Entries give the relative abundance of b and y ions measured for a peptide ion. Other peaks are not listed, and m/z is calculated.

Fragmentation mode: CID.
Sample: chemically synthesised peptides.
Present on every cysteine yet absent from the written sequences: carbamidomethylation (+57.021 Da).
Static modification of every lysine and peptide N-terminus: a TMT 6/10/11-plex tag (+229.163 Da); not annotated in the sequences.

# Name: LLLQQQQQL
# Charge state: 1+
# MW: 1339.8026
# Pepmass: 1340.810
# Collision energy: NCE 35
# MZ rel_int annotation
1209.715 1.000 b8
1081.657 0.750 b7
953.598 0.580 b6
825.540 0.440 b5
697.481 0.420 b4
569.422 0.230 b3
456.338 0.160 b2
998.563 0.050 y8
885.479 0.020 y7
772.395 0.010 y6

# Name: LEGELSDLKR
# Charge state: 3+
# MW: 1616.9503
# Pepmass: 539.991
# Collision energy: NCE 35
# MZ rel_int annotation
323.234 1.000 y3++
480.806 0.800 y6++
658.361 0.460 b4
722.427 0.450 b9++
973.504 0.440 b7
573.838 0.230 y8++
472.297 0.190 b2
638.359 0.140 y9++
175.119 0.080 y1
771.445 0.080 b5
343.254 0.060 b1
529.318 0.050 b3
380.748 0.040 y4++
858.477 0.040 b6
645.461 0.030 y3
424.264 0.020 y5++
266.692 0.010 y2++
847.520 0.010 y5
960.604 0.010 y6
1086.588 0.010 b8

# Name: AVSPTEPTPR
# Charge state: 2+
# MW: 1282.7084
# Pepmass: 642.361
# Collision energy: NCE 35
# MZ rel_int annotation
814.451 1.000 b6
470.272 0.810 y4
884.447 0.240 y8
487.308 0.200 b3
797.415 0.190 y7
983.516 0.190 y9
301.207 0.180 b1
400.276 0.180 b2
1012.551 0.130 b8
685.408 0.070 b5
272.172 0.040 y2
399.211 0.020 y7++
599.315 0.020 y5
1109.604 0.020 b9
300.161 0.010 y5++
700.362 0.010 y6

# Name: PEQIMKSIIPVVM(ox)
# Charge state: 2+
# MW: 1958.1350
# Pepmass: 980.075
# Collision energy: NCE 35
# MZ rel_int annotation
749.957 1.000 b9++
897.552 0.450 b12++
848.018 0.320 b11++
1498.907 0.310 b9
693.415 0.260 b8++
461.243 0.120 y4
636.873 0.080 b7++
1385.823 0.050 b8
798.483 0.040 b10++
574.327 0.020 y5
584.324 0.020 b3
593.357 0.020 b6++
697.408 0.020 b4
1185.707 0.020 b6
456.266 0.010 b2
828.449 0.010 b5
1272.739 0.010 b7

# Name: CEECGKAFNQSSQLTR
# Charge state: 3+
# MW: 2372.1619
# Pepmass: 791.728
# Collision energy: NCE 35
# MZ rel_int annotation
992.491 1.000 y15++
777.876 0.941 b9++
863.449 0.824 y13++
1100.032 0.824 b15++
927.970 0.765 y14++
647.320 0.706 b7++
841.905 0.588 b10++
1080.543 0.588 y9
611.802 0.471 b6++
783.433 0.471 y12++
648.286 0.412 b3
720.854 0.412 b8++
885.421 0.412 b11++
928.937 0.412 b12++
933.475 0.412 y8
1049.509 0.412 b14++
519.243 0.353 b2
691.373 0.353 y6
992.966 0.353 b13++
1151.580 0.353 y10
390.201 0.235 b1
604.341 0.235 y5
819.432 0.235 y7
517.309 0.118 y4
808.317 0.118 b4
865.338 0.118 b5
389.251 0.059 y3
540.775 0.059 y9++
1293.633 0.059 b7

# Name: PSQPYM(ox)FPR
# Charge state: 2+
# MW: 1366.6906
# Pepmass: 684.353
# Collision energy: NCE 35
# MZ rel_int annotation
542.314 1.000 b3
826.392 0.730 y6
1096.533 0.460 b7
949.465 0.290 b6
414.255 0.230 b2
802.430 0.230 b5
1041.482 0.130 y8
272.172 0.120 y2
419.240 0.120 y3
954.450 0.110 y7
639.366 0.080 b4
1193.586 0.080 b8
413.699 0.030 y6++
566.276 0.030 y4
729.339 0.030 y5